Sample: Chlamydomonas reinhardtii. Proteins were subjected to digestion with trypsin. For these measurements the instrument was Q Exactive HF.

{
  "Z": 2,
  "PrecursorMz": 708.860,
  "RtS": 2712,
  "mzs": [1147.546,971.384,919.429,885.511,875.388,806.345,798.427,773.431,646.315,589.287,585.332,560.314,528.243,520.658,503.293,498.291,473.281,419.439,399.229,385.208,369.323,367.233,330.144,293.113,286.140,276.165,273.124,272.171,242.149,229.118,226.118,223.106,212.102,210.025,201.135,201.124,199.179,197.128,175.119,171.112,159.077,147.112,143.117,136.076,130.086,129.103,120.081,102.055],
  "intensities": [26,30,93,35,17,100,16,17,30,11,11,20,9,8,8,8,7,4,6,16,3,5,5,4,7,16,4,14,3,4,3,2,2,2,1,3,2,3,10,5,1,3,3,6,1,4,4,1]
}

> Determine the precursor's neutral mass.
It comes to 1415.705 Da, via (m/z − 1.00728) × 2.

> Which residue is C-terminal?
R (arginine).

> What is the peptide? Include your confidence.
VGLDLIC(cam)GPTDTR [99%]

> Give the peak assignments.
129.103 [a2], 143.117 [int GL-CO], 171.112 [int GL], 175.119 [y1], 201.124 [int LD-CO], 229.118 [int LD], 276.165 [y2], 286.140 [int GLD], 385.208 [b4], 498.291 [b5], 646.315 [y6], 806.345 [y7], 919.429 [y8], 1147.546 [y10]

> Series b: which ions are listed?
b4 and b5.

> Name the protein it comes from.
Pyruvate kinase (CHLRE_03g144847v5, A0A2K3DV78), residues 1286 to 1298.